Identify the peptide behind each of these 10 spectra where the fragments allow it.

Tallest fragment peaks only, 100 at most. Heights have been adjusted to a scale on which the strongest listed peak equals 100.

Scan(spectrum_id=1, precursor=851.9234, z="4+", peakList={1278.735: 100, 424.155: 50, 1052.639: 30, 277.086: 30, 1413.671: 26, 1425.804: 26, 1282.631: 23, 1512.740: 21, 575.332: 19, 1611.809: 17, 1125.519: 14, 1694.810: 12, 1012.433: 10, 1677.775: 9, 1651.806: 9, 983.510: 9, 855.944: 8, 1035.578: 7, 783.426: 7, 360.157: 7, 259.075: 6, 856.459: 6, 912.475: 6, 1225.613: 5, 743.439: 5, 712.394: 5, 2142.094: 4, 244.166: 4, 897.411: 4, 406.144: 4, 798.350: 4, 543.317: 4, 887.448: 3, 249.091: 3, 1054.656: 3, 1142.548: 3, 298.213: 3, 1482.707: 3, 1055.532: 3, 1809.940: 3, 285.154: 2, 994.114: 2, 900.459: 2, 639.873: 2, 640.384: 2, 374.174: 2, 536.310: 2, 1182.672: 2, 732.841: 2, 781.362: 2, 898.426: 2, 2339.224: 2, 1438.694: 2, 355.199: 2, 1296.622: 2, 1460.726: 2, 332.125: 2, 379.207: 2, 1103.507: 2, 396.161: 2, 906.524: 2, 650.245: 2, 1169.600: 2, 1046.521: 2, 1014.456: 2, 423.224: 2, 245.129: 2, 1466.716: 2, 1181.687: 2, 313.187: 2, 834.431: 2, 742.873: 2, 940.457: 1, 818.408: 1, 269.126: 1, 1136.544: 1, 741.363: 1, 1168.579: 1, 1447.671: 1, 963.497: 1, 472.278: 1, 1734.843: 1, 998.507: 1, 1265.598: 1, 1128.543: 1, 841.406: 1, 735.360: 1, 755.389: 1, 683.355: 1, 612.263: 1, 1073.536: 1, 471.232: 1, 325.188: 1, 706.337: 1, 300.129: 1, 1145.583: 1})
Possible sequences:
  GAMTNHWVDIK[Carbamyl]NANVVVVMGGNAAEAHPVGFR, highly likely, 90%
Annotated peaks: {"285.154": "int ANV", "298.213": "int VVV", "300.129": "int NAN", "313.187": "int NVV", "379.207": "y3", "471.232": "int K[Carbamyl]NAN", "575.332": "y5", "612.263": "b6", "712.394": "y6", "732.841": "b13-NH3++", "741.363": "b13++", "783.426": "y7", "855.944": "y17++", "897.411": "b8", "898.426": "b26+++", "912.475": "y8", "983.510": "y9", "1012.433": "b9", "1046.521": "y21-NH3++", "1125.519": "b10", "1168.579": "y11", "1225.613": "y12", "1265.598": "y13-NH3", "1282.631": "y13", "1296.622": "b11", "1413.671": "y14", "1512.740": "y15", "1611.809": "y16", "1677.775": "b15-NH3", "1694.810": "b15", "1809.940": "y18"}

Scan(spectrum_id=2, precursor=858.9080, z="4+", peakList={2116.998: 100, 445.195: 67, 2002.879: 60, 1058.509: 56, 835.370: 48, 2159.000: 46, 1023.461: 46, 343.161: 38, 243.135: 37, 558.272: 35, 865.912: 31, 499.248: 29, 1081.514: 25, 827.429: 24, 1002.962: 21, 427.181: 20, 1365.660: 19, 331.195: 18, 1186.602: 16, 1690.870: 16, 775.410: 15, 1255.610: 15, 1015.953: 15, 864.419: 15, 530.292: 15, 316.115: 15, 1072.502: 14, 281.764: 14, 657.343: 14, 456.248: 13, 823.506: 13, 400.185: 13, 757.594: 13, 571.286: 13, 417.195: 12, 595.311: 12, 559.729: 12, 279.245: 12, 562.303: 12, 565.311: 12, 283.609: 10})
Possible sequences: not identified

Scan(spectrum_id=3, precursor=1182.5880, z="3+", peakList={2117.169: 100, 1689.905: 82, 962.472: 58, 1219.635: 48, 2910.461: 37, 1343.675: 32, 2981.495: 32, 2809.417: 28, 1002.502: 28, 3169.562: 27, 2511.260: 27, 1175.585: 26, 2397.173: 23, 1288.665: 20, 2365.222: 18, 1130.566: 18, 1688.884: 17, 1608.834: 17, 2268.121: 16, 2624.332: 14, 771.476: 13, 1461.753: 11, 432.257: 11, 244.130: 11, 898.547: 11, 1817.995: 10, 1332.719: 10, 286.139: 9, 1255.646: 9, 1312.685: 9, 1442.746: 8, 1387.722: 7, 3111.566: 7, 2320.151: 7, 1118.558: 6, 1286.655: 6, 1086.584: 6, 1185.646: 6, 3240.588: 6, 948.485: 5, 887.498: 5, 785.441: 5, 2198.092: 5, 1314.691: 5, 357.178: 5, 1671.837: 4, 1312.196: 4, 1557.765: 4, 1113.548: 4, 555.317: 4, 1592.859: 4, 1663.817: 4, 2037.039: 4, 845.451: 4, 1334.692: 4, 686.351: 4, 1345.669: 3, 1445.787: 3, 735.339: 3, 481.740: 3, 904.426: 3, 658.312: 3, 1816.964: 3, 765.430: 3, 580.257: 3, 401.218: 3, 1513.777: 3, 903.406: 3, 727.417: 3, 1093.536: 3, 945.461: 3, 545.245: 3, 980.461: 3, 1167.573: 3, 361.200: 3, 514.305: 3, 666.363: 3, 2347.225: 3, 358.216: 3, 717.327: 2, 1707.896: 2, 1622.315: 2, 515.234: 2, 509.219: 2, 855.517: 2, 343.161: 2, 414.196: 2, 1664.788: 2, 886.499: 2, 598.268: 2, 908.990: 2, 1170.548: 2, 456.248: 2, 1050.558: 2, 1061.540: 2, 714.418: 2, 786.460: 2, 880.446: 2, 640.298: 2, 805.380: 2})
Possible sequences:
  TTTAGMATWILEAC[Carbamidomethyl]GYKPGFVIGGVPGNFDVSAR via the M+2 peak, almost certain, 99%
Annotated peaks: {"286.139": "b3-H2O", "357.178": "b4-H2O", "401.218": "int TWI", "414.196": "b5-H2O", "432.257": "y4", "481.740": "y9++", "509.219": "int C[Carbamidomethyl]GYK", "514.305": "int TWIL", "545.245": "b6-H2O", "717.327": "b8-H2O", "735.339": "b8", "903.406": "b9-H2O", "908.990": "y18++", "962.472": "y9", "1061.540": "y10", "1118.558": "y11", "1175.585": "y12", "1255.646": "y24++", "1288.665": "y13", "1387.722": "y14", "1671.837": "y17-NH3", "1688.884": "y17", "1816.964": "y18", "2037.039": "y20", "2268.121": "y22", "2397.173": "y23", "2809.417": "y26", "2910.461": "y27", "2981.495": "y28", "3169.562": "y30", "3240.588": "y31"}

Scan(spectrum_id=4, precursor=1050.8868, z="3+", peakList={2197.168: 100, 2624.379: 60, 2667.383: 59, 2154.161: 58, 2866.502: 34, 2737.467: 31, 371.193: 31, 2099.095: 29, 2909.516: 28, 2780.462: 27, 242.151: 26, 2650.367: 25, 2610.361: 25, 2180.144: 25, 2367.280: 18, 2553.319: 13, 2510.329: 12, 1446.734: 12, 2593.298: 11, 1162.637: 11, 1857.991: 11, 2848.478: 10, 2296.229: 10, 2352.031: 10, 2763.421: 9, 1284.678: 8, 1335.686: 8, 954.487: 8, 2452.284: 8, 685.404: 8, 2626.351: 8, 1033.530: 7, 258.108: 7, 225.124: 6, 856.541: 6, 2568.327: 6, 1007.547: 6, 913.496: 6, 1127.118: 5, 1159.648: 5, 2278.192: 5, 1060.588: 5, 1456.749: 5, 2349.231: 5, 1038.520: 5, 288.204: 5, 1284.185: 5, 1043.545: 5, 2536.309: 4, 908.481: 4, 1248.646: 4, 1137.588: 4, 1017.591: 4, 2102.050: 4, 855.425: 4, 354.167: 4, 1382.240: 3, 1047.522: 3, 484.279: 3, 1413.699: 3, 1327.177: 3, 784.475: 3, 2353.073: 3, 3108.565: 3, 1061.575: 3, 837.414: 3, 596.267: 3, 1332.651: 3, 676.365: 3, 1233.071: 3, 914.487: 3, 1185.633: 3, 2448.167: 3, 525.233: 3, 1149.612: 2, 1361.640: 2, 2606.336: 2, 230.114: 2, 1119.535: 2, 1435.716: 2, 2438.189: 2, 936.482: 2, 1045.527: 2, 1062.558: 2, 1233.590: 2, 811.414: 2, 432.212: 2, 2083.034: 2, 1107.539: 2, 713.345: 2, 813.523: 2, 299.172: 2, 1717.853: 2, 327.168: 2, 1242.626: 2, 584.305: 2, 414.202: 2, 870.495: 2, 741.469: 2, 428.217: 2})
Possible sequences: unassigned

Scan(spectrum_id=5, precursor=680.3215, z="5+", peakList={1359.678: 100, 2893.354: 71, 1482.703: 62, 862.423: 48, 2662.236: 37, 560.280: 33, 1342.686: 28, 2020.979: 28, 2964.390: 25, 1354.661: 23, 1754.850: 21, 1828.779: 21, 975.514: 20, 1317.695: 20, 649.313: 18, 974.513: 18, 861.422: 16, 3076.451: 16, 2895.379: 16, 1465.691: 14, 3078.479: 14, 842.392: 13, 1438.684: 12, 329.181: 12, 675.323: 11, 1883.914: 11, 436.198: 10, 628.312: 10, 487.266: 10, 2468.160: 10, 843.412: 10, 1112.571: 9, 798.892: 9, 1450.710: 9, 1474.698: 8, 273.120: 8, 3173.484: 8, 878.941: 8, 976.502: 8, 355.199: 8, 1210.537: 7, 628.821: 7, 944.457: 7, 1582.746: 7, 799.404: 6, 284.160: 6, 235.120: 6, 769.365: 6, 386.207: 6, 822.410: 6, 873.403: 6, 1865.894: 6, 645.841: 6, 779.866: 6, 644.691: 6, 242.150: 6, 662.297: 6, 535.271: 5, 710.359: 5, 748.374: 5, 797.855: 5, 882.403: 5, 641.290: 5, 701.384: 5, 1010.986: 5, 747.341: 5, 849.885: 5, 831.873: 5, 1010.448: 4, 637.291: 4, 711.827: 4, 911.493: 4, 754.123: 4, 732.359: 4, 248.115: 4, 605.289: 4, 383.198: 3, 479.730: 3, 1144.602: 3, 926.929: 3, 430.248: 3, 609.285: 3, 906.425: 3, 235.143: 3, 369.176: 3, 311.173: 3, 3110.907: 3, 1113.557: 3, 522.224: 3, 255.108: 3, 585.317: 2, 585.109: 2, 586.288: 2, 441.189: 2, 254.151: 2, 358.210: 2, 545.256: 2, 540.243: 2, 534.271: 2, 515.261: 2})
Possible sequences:
  [Carbamidomethyl]-TNLAGLMDGYFHHEASIEGGQHLNVNVM[Oxidation]NR, about even, 55%
Annotated peaks: {"242.150": "int LAG", "255.108": "b2-H2O", "273.120": "b2", "358.210": "a3", "369.176": "b3-NH3", "386.207": "b3", "436.198": "y3", "535.271": "y4", "649.313": "y5", "748.374": "y6", "798.892": "y14++", "842.392": "y22+++", "862.423": "y7", "873.403": "b8", "975.514": "y8", "1010.986": "y18++", "1112.571": "y9", "1354.661": "y12", "1465.691": "y13-H2O", "1754.850": "y16", "1865.894": "y17-H2O", "1883.914": "y17", "2020.979": "y18", "2468.160": "y21"}

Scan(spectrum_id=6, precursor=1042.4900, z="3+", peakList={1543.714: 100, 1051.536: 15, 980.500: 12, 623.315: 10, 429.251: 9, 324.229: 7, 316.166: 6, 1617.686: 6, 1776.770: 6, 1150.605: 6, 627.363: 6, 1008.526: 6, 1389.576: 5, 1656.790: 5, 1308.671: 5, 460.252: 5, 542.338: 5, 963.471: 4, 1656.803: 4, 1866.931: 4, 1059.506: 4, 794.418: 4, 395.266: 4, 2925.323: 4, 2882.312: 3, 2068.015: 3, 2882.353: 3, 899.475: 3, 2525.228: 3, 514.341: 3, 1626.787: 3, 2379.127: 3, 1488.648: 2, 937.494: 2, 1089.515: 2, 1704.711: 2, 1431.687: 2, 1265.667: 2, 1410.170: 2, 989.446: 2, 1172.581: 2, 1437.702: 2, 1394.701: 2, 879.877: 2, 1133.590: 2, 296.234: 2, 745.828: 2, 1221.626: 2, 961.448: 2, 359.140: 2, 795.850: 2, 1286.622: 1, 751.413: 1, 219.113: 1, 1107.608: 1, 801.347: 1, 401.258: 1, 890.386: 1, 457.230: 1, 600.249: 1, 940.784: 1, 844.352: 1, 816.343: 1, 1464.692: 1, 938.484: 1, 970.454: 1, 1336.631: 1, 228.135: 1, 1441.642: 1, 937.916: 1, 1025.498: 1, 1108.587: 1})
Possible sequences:
  VTPNM[Oxidation]STWRPC[Carbamidomethyl]DQVESAVAWK[Carbamyl]YGVER, highly likely, 90%
Annotated peaks: {"359.140": "int PNM[Oxidation]", "460.252": "y4", "600.249": "int PC[Carbamidomethyl]DQV", "623.315": "y5", "794.418": "y6", "961.448": "y16-H2O++", "963.471": "y7-NH3", "970.454": "y16++", "980.500": "y7", "1051.536": "y8", "1089.515": "b9", "1133.590": "y9-NH3", "1150.605": "y9", "1221.626": "y10", "1308.671": "y11", "1437.702": "y12", "2379.127": "y19", "2925.323": "y24"}

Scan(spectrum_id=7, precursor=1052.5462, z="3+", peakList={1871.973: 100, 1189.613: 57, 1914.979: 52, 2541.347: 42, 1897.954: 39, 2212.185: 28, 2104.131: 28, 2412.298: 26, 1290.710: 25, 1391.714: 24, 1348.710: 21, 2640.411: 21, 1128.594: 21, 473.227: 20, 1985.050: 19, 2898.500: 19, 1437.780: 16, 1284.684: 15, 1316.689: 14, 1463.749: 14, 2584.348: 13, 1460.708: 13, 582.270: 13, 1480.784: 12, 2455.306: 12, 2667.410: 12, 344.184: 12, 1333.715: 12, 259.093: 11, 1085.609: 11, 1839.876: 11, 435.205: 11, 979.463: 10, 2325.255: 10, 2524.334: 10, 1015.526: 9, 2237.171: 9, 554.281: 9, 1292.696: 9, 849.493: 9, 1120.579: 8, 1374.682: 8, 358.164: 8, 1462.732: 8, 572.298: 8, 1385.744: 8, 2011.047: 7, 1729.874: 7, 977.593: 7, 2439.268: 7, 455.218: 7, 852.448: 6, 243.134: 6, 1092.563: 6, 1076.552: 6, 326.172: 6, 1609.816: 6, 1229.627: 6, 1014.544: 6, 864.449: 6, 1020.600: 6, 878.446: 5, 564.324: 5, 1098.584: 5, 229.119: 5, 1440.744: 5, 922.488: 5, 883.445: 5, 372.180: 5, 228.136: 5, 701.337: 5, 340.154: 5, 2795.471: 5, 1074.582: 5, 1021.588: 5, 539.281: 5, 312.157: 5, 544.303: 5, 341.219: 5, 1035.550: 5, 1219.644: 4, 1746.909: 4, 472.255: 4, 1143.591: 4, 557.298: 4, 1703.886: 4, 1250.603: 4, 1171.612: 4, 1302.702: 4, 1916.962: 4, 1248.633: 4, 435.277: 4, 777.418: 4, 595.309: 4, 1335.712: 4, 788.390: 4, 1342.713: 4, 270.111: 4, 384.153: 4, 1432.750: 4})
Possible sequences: unknown

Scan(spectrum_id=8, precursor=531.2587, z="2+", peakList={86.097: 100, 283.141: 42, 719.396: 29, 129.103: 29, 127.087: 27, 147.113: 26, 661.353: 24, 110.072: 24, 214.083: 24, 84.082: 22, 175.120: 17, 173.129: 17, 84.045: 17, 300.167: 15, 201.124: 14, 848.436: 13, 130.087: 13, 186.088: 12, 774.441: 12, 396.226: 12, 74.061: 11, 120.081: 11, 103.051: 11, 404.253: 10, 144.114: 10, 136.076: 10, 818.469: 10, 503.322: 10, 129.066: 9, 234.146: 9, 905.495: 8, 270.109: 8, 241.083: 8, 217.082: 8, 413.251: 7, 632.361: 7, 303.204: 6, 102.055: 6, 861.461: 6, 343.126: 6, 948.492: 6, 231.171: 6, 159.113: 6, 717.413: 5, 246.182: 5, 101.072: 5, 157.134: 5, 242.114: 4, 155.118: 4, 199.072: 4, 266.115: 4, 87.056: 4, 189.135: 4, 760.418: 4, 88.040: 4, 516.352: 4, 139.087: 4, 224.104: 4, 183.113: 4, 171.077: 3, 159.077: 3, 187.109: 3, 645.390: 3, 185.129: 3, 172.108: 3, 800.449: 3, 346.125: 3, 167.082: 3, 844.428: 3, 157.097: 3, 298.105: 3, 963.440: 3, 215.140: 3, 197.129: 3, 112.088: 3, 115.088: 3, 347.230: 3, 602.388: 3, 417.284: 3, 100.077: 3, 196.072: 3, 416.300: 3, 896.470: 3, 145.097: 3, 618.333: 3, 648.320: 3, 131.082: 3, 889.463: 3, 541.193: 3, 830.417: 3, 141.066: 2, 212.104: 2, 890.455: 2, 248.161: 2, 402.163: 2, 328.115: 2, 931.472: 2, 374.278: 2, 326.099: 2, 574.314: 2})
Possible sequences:
  [Formyl]-GQESEVTGVK, highly likely, 85%
Annotated peaks: {"74.061": "Imm-T", "84.045": "Imm-E-H2O", "84.082": "Imm-K-NH3", "101.072": "Imm-Q", "102.055": "Imm-E", "129.103": "y1-H2O", "130.087": "y1-NH3", "147.113": "y1", "186.088": "a2", "196.072": "b2-H2O", "214.083": "b2", "246.182": "y2", "303.204": "y3", "326.099": "b3-NH3", "328.115": "int ESE-H2O", "343.126": "b3", "346.125": "int ESE", "404.253": "y4", "503.322": "y5", "541.193": "b5-H2O", "632.361": "y6", "719.396": "y7", "848.436": "y8"}

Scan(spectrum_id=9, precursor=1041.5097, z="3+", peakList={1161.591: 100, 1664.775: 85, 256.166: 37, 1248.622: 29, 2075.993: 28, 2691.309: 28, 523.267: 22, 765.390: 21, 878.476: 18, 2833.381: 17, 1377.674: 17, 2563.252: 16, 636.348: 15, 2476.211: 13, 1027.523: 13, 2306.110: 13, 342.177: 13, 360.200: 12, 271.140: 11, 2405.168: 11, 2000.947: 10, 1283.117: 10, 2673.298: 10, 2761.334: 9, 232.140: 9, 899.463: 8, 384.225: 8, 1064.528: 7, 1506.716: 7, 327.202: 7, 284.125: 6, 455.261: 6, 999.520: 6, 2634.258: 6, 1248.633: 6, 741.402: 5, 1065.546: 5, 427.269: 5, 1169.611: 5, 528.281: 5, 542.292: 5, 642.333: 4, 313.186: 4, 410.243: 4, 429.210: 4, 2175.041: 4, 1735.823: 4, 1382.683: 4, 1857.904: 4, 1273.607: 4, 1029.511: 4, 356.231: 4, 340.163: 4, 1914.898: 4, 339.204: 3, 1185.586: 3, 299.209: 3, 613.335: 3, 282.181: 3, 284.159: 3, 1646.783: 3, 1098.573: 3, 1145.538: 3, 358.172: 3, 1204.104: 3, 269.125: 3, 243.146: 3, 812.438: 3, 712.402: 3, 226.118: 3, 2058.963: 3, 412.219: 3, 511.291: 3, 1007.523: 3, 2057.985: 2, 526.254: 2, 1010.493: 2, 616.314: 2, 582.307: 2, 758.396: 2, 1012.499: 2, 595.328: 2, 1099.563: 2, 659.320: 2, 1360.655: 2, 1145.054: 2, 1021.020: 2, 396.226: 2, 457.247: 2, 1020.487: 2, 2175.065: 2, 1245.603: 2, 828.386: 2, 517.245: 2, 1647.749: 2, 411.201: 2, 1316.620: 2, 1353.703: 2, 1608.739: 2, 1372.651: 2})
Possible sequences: not identified

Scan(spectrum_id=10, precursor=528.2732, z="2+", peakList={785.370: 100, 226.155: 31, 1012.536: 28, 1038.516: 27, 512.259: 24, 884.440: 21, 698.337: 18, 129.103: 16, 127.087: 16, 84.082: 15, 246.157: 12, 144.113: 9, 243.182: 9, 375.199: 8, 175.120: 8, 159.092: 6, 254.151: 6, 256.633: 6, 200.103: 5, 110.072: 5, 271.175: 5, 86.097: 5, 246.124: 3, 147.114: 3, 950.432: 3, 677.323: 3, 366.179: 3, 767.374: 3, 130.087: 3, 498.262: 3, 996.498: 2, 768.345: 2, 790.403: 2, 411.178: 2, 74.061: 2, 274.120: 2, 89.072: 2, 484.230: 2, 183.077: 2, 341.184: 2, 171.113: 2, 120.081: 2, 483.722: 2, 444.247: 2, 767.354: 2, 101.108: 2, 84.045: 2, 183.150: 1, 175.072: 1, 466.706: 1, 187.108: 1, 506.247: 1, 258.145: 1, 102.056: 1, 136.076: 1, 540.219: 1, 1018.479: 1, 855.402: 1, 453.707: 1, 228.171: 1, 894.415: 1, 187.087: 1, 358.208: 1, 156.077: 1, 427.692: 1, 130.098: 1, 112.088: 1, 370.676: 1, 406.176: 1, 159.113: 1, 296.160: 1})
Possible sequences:
  K[Carbamyl]VSWHEAR, more likely than not, 80%
  [Carbamyl]-KVSWHEAR, less likely, 10%
Annotated peaks (first sequence): {"84.045": "Imm-E-H2O", "102.056": "Imm-E", "110.072": "Imm-H", "112.088": "Imm-R-NH3", "144.113": "a1", "159.092": "Imm-W", "159.113": "int VS-CO", "175.120": "y1", "187.108": "int VS", "243.182": "a2", "246.124": "int SW-CO", "246.157": "y2", "254.151": "b2-NH3", "256.633": "y4++", "271.175": "b2", "274.120": "int SW", "358.208": "b3", "375.199": "y3", "411.178": "int SWH", "512.259": "y4", "540.219": "int SWHE", "698.337": "y5", "767.354": "y6-H2O", "768.345": "y6-NH3", "785.370": "y6", "884.440": "y7"}

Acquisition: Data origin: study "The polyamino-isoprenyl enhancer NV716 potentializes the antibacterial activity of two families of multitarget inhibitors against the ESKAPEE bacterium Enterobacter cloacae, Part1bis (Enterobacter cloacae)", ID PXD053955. Sample organism: Enterobacter cloacae. The peptides result from digestion with trypsin. The measurements were made on Q Exactive Plus. Fragments with a clear isotope pattern were recalculated as singly charged ions.